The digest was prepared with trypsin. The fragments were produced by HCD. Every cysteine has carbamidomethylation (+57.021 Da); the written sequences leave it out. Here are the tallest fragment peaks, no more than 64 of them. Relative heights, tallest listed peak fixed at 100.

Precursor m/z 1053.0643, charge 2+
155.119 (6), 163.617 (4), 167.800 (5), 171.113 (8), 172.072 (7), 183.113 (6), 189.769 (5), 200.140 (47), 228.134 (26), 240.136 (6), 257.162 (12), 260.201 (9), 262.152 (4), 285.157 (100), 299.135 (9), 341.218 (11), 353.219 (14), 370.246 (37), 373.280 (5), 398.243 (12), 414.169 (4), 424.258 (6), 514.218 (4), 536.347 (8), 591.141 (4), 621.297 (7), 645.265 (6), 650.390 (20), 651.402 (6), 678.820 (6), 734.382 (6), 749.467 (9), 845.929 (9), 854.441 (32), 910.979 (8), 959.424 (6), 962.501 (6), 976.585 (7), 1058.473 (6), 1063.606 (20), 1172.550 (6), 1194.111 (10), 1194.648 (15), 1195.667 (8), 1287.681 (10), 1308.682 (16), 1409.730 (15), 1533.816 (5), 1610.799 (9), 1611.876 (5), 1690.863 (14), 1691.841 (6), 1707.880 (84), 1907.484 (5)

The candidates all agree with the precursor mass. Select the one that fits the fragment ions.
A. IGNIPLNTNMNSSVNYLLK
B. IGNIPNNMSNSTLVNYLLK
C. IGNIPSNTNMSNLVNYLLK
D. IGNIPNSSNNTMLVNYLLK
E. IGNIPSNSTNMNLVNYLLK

C
Number of matched b and y ions: 12 for A, 12 for B, 17 for C, 13 for D and 14 for E.

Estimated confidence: 99%
Fragment annotation: b2 171.113, int GN 172.072, a3 257.162, y2 260.201, b3 285.157, int PSN 299.135, a4 370.246, y3 373.280, b4 398.243, y4 536.347, int PSNTNM 645.265, y5 650.390, y6 749.467, y15-NH3 2+ 845.929, y15 2+ 854.441, y16 2+ 910.979, y8 976.585, y9 1063.606, y10 1194.648, y11 1308.682, y12 1409.730, y14 1610.799, y15-NH3 1690.863, y15 1707.880
Probably co-isolated: NLITVDDPYIQSHFVQPNLDILGSWGSK (3+, m/z 1052.88): b2 228.134, b3 341.218, y6 621.297, y7 734.382, y9 962.501